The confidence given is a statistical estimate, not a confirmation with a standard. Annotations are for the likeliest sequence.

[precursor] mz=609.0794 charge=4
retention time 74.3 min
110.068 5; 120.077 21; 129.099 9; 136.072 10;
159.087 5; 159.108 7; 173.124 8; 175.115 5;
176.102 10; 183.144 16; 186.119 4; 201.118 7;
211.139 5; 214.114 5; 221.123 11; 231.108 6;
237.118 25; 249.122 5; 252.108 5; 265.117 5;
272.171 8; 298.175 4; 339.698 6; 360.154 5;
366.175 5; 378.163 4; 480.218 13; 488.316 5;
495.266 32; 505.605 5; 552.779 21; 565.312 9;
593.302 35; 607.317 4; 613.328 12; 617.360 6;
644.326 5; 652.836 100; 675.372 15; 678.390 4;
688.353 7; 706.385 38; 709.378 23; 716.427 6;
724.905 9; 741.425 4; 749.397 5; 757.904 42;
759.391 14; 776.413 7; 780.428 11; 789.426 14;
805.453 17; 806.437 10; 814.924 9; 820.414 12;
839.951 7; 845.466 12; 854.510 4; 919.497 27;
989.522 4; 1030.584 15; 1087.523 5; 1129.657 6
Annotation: 252.108 = internal HN, 272.171 = y2, 298.175 = internal PLS, 366.175 = b3, 480.218 = b4, 495.266 = y8(2+), 505.605 = y13(3+), 552.779 = y9(2+), 593.302 = b5, 644.326 = y11-NH3(2+), 652.836 = y11(2+), 678.390 = a6, 688.353 = y5-NH3, 706.385 = b6, 709.378 = y12(2+), 749.397 = y13-NH3(2+), 757.904 = y13(2+), 759.391 = y6-NH3, 776.413 = y6, 805.453 = b7, 814.924 = y14(2+), 919.497 = b8, 989.522 = y8, 1087.523 = y9-NH3
Candidates, best first:
1) VEHNILVNPLSIDNVANYRPR, 99%
PTMs: none
Elemental formula: C107H173N33O32
Theoretical neutral mass: 2432.2924 Da
Mass error: -1.6 ppm
Bonds covered: 12 of 20
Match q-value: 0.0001
Protein match: Signal peptidase I (VC_2462, Q9KPB1)
Protein positions: 203-223
Precursor neutral mass: 2432.288 Da

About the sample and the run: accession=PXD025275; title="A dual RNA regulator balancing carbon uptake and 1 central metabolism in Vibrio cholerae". Organism: Vibrio cholerae O1 biovar El Tor str. N16961. Conditions of this sample: material: cell lysate immunoprecipitate; genotype: wild type with SPA-tagged vcdP over-expression plasmid; treatment: anti-FLAG pull-down; medium: LB; time: mid-log phase. enzyme=trypsin. MS2 spectra: HCD, acquired on Q Exactive Plus.